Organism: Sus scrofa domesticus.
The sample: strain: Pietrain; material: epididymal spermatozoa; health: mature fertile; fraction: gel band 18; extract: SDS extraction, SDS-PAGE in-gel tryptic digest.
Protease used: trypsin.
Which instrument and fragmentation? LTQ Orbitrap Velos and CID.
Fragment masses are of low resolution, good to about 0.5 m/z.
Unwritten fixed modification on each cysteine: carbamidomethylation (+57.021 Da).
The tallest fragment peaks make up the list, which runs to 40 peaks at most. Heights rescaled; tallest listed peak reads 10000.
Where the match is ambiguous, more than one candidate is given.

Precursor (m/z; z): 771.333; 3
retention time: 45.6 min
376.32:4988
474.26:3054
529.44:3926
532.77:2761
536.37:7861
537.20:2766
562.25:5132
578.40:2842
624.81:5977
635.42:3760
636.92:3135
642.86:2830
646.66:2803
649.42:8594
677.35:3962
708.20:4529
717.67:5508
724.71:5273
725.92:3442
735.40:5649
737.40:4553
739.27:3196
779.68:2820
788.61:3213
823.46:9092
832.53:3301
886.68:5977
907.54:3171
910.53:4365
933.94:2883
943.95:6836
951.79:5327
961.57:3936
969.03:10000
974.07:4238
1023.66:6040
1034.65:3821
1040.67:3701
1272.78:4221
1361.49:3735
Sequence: HPSAPSCW(+15.99)TTCTNFLCTQK
Confidence: 35%
Also possible: -
Precursor neutral mass: 2310.977 Da
Annotated peaks:
376.32,y3
536.37,y4
537.20,y4 M+1
636.92,y10²⁺
649.42,y5
737.40,b7
779.68,y12-H2O²⁺
788.61,y12²⁺
832.53,b14²⁺
910.53,y7
969.03,b16²⁺
1272.78,y10